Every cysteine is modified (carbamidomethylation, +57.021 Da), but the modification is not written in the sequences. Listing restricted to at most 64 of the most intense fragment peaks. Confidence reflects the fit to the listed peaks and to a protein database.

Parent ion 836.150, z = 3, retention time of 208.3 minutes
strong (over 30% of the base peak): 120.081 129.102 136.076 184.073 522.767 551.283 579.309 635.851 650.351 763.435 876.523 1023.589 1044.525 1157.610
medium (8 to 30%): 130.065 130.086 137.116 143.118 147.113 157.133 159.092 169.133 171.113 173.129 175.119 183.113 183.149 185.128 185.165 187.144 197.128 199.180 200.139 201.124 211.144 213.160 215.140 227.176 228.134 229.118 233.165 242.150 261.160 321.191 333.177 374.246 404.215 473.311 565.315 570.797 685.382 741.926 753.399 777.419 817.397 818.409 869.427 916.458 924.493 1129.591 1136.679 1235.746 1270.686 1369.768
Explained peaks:
147.113  y1 +K
333.177  y3 +GE
404.215  y4 +A
551.283  y5 +F
650.351  y6 +V
763.435  y7 +L
876.523  y8 +I
1023.589  y9 +F
1136.679  y10 +I
1235.746  y11 +V
228.134  b2 +NI
753.399  b7
1044.525  b9 +YQ
522.767  b9 2+
1157.610  b10 +L
579.309  b10 2+
1270.686  b11 +I
635.851  b11 2+
1369.768  b12 +V
685.382  b12 2+
741.926  b13 2+ +I
129.102  y1-H2O
130.086  y1-NH3
570.797  b10-NH3 2+
200.139  a2
143.118  LG-CO internal
171.113  LG internal
185.165  IV-CO internal
199.180  IL-CO internal
213.160  IV internal
227.176  IL internal
233.165  IF-CO internal
242.150  QL internal
261.160  IF internal
374.246  IFI internal
473.311  IVIF internal
120.081  Imm-F
136.076  Imm-Y
Proposed sequence: NILGHAFYQLIVIFILVFAGEK at M+1 - 90%
Molecular formula: C124H189N27O28
Backbone bonds with an ion: 14 of 21
Source protein: Plasma membrane calcium-transporting ATPase 4 (ATP2B4, P23634)
Protein positions: 919-940
Protein's organism: Homo sapiens
Observed mass: 2505.428 Da (M+1 peak)
Order not shown by the fragments: N1-I2, L3-F7, Y8-Q9, G20-E21

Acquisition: Species of origin: Homo sapiens. Experimental condition: material: cells. The peptides come from proteins digested with trypsin. The spectra were recorded with HCD fragmentation.